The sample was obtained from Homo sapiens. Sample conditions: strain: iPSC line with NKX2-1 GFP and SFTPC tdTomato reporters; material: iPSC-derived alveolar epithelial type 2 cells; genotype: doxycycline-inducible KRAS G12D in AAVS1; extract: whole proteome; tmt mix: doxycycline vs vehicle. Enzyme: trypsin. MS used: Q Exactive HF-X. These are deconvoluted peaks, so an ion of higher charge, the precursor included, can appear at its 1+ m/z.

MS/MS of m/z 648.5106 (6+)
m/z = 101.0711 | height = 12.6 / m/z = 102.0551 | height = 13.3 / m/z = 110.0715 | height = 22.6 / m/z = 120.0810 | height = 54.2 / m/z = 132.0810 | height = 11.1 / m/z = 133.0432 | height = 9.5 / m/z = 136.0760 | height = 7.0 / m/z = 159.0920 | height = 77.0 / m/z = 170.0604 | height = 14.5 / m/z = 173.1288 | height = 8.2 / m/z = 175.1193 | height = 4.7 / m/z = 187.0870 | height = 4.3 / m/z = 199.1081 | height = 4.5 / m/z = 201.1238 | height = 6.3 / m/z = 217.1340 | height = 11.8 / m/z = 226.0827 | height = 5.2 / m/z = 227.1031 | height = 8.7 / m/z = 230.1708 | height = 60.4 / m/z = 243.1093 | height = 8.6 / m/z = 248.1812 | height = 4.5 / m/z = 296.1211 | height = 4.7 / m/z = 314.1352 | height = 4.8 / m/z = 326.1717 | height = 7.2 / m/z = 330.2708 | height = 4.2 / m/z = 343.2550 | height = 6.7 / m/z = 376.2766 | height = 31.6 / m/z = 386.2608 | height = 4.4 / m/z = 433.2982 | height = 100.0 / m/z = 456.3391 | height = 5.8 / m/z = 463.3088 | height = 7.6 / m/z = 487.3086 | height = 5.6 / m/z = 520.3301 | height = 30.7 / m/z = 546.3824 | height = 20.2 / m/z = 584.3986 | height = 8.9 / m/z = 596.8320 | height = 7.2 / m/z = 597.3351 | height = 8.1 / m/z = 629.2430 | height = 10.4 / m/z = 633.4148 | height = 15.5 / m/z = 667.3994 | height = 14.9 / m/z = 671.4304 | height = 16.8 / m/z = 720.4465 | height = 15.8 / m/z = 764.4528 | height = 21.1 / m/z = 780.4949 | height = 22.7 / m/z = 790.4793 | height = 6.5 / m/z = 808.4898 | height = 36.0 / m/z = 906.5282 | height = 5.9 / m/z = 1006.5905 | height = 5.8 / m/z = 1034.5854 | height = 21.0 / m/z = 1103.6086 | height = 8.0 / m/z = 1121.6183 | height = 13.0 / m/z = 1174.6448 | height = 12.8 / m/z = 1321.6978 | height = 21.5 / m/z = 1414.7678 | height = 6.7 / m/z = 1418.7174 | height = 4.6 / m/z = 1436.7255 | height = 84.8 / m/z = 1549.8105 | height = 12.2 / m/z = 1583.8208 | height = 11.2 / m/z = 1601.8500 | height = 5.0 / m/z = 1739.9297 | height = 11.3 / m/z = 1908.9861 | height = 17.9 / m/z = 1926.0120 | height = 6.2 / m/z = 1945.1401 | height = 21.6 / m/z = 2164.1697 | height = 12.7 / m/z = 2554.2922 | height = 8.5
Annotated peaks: 376.2766 y1, 433.2982 y2, 546.3824 y3, 633.4148 y4, 720.4465 y5, 906.5282 y6, 343.2550 b1, 456.3391 b2, 584.3986 b3, 671.4304 b4, 808.4898 b5, 1034.5854 b7, 1121.6183 b8, 596.8320 b9++, 1321.6978 b10, 1436.7255 b11, 1549.8105 b12, 2164.1697 b15, 2554.2922 b18, 790.4793 b5-H2O, 1103.6086 b8-H2O, 1174.6448 b9-H2O, 1418.7174 b11-H2O, 780.4949 a5, 1006.5905 a7, 173.1288 internal SL-CO, 199.1081 internal PE-CO, 201.1238 internal SL, 227.1031 internal PE, 243.1093 internal NQ, 314.1352 internal PES, 487.3086 internal EK[TMT6plex], 629.2430 internal PESAED, 101.0711 imm Q, 102.0551 imm E, 110.0715 imm H, 133.0432 imm C(cam), 159.0920 imm W, 230.1708 tag ion, 597.3351 b9++ isotope
Proposed peptides:
* [TMT6plex]-LIQSHPESAEDLQEK[TMT6plex]C[Carbamidomethyl]TELNQAWSSLGK[TMT6plex] 0.99
Calculated mass: 3885.0187 Da | Explained intensity: 72% | Backbone bonds with an ion: 19 of 27 | From protein: Spectrin alpha chain, non-erythrocytic 1 (SPTAN1, Q13813) | Organism: Homo sapiens | Residues whose order the peaks leave open: P6-E7, Q13-K15, C16-E18, L19-A22